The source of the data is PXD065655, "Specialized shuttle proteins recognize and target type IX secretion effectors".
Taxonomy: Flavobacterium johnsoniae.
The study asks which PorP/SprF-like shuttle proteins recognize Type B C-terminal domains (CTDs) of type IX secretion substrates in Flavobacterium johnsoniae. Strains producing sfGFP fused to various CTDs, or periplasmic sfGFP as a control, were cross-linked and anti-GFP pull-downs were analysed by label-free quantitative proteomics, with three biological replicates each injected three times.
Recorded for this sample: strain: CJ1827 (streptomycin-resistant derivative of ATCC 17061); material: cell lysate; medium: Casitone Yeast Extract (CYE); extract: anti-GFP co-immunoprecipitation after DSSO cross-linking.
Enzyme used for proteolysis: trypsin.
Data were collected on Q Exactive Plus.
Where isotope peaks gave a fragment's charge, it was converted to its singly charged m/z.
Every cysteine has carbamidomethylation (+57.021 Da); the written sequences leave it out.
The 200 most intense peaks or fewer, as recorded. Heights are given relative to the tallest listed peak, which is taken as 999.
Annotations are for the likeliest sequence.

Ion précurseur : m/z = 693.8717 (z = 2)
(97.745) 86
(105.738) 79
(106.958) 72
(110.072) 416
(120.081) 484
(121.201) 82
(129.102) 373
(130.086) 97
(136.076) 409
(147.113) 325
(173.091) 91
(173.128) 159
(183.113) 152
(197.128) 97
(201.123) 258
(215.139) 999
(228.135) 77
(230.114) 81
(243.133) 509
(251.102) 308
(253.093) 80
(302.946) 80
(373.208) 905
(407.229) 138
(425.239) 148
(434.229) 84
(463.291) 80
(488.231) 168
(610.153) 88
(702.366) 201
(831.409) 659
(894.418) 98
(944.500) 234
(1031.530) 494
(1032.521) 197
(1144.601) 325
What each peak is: y1 +K (147.11), y3 +PE (373.21), y4 +D (488.23), y6 +TL (702.37), y7 +E (831.41), y8 +I (944.50), y9 +S (1031.53), y10 +L (1144.60), b2 +EI (243.13), y1-H2O (129.10), y1-NH3 (130.09), b4-H2O (425.24), a2 (215.14), LS-CO internal (173.13), LS-H2O internal (183.11), LS internal (201.12)
First choice: EILSIETLDPEK
How sure: almost certain, 99%
Modified residues: none | Molecular formula: C61H103N13O23 | Mass error: -0.1 ppm | Bond coverage: 8 of 11 | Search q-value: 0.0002 | Protein's organism: Flavobacterium johnsoniae